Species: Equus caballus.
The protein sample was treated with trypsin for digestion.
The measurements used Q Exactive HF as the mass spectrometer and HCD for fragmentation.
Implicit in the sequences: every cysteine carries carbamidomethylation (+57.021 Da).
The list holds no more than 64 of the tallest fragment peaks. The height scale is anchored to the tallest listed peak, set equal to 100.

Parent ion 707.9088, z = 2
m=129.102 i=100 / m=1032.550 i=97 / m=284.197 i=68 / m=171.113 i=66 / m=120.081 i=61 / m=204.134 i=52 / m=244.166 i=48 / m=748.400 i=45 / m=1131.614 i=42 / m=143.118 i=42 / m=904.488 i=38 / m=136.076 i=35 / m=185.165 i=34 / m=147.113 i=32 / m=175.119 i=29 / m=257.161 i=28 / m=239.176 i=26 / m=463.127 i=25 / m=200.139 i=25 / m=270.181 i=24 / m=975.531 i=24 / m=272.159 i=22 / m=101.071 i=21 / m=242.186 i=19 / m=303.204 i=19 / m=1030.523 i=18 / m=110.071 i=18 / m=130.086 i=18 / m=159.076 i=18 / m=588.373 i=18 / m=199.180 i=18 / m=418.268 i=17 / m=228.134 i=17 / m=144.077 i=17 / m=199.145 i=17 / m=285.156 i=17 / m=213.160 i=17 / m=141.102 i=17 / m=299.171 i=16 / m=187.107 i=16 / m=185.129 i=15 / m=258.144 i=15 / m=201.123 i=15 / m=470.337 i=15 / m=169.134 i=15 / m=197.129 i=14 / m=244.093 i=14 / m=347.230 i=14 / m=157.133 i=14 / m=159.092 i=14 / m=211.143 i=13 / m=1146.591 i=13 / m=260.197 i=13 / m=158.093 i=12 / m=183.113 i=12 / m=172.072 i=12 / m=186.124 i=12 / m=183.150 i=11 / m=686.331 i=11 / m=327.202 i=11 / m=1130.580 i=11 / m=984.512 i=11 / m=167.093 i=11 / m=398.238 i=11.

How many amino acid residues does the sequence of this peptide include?
It contains 15 residues.

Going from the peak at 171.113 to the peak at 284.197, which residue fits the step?
The spacing comes out at 113.084. That corresponds to leucine or isoleucine (L/I), residue mass 113.084.

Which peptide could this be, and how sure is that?
VAIVGAGVCGLASIK
Conf.: 0.99

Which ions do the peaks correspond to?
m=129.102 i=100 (y1-H2O) / m=1032.550 i=97 (y11) / m=284.197 i=68 (b3) / m=171.113 i=66 (b2) / m=120.081 i=61 (none) / m=204.134 i=52 (none) / m=244.166 i=48 (none) / m=748.400 i=45 (y7) / m=1131.614 i=42 (y12) / m=143.118 i=42 (a2) / m=904.488 i=38 (y9) / m=136.076 i=35 (none) / m=185.165 i=34 (none) / m=147.113 i=32 (y1) / m=175.119 i=29 (none) / m=257.161 i=28 (none) / m=239.176 i=26 (none) / m=463.127 i=25 (none) / m=200.139 i=25 (none) / m=270.181 i=24 (int. IVG) / m=975.531 i=24 (y10) / m=272.159 i=22 (int. LAS) / m=101.071 i=21 (none) / m=242.186 i=19 (y2-H2O) / m=303.204 i=19 (none) / m=1030.523 i=18 (none) / m=110.071 i=18 (none) / m=130.086 i=18 (y1-NH3) / m=159.076 i=18 (none) / m=588.373 i=18 (y6) / m=199.180 i=18 (none) / m=418.268 i=17 (y4) / m=228.134 i=17 (int. VGA) / m=144.077 i=17 (none) / m=199.145 i=17 (none) / m=285.156 i=17 (int. VGAG) / m=213.160 i=17 (none) / m=141.102 i=17 (none) / m=299.171 i=16 (none) / m=187.107 i=16 (none) / m=185.129 i=15 (none) / m=258.144 i=15 (none) / m=201.123 i=15 (none) / m=470.337 i=15 (none) / m=169.134 i=15 (none) / m=197.129 i=14 (none) / m=244.093 i=14 (none) / m=347.230 i=14 (y3) / m=157.133 i=14 (none) / m=159.092 i=14 (none) / m=211.143 i=13 (none) / m=1146.591 i=13 (none) / m=260.197 i=13 (y2) / m=158.093 i=12 (none) / m=183.113 i=12 (none) / m=172.072 i=12 (none) / m=186.124 i=12 (none) / m=183.150 i=11 (none) / m=686.331 i=11 (none) / m=327.202 i=11 (none) / m=1130.580 i=11 (none) / m=984.512 i=11 (none) / m=167.093 i=11 (none) / m=398.238 i=11 (none).

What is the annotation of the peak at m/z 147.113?
m/z 147.113, ion y1, the last residue (K), charge 1+.

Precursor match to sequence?
Calculated m/z 707.9080 implies an error of +1.2 ppm.

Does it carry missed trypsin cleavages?
No missed sites.

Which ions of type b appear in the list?
b2 and b3.